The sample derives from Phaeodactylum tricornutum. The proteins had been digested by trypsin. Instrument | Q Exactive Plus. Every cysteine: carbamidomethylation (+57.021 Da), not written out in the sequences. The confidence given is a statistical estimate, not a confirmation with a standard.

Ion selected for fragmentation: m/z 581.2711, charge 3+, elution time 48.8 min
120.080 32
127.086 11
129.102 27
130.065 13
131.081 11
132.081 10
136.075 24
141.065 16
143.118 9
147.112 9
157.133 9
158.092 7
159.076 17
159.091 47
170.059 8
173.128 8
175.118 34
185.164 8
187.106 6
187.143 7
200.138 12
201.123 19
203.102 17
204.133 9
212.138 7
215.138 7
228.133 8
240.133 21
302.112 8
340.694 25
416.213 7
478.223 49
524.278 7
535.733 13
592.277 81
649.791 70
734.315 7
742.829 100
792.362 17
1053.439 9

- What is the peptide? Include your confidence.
  GTVWDLDCDRFTTR
Confidence in the match: very high
Could also be: none close

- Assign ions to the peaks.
  175.118 = y1+; 524.278 = y4+; 340.694 = y5++; 478.223 = y7++; 535.733 = y8++; 592.277 = y9++; 649.791 = y10++; 742.829 = y11++; 792.362 = y12++; 159.076 = b2+; 158.092 = y1-NH3+; 1053.439 = y8-NH3+; 734.315 = y11-NH3++; 141.065 = b2-H2O+; 240.133 = b3-H2O+; 131.081 = a2+; 173.128 = internal TV-CO; 201.123 = internal TV; 203.102 = internal TT; 302.112 = internal WD; 120.080 = immonium F; 159.091 = immonium W